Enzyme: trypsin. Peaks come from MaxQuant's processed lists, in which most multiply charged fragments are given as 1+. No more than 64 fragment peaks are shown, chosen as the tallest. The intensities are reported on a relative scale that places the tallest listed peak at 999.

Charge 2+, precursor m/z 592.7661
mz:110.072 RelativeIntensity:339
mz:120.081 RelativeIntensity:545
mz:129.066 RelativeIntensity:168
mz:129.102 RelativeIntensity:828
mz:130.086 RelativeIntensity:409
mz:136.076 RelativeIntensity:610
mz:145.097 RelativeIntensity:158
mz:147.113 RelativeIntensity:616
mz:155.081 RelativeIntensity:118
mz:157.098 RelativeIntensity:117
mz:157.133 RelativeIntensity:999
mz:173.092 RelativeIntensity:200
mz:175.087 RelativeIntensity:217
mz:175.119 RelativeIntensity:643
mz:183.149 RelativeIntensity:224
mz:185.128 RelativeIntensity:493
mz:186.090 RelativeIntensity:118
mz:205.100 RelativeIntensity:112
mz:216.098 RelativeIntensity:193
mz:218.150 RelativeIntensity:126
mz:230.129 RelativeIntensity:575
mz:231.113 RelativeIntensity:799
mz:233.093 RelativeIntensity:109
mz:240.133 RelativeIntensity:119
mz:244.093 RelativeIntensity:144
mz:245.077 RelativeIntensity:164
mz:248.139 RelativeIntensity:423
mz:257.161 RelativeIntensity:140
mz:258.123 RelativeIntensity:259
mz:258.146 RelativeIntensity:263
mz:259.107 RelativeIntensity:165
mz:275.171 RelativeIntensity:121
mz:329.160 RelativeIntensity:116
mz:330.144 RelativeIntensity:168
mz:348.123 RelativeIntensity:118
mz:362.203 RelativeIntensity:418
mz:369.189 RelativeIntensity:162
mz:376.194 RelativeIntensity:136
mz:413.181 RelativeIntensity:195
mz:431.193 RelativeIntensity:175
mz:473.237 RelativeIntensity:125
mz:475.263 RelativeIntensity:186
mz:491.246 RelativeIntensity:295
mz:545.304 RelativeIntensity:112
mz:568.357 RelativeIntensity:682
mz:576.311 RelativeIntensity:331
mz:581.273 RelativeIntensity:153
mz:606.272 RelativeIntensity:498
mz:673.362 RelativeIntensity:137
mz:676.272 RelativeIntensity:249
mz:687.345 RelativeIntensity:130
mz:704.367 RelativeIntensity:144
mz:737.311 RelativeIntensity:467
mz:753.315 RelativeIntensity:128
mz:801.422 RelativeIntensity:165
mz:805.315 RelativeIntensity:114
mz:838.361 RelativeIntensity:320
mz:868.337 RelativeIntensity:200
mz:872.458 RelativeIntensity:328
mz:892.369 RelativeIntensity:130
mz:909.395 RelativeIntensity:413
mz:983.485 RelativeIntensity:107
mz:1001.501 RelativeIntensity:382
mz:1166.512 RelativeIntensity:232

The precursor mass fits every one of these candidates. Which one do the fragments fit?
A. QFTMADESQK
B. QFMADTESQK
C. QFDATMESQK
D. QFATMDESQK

D, QFATMDESQK. Matches (b and y ions) = 6 for A, 5 for B, 5 for C and 8 for D.

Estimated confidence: 99%
Fragment ions: 120.081: Imm-F; 129.102: y1-H2O; 130.086: y1-NH3; 147.113: y1; 248.139: a2; 257.161: y2-H2O; 258.123: b2-H2O; 258.146: y2-NH3; 259.107: b2-NH3; 275.171: y2; 329.160: b3-H2O; 330.144: b3-NH3; 348.123: int(TMD); 362.203: y3; 431.193: b4-NH3; 473.237: y4-H2O; 491.246: y4; 606.272: y5; 676.272: b6-H2O; 737.311: y6; 805.315: b7-H2O; 838.361: y7; 892.369: y8-NH3; 909.395: y8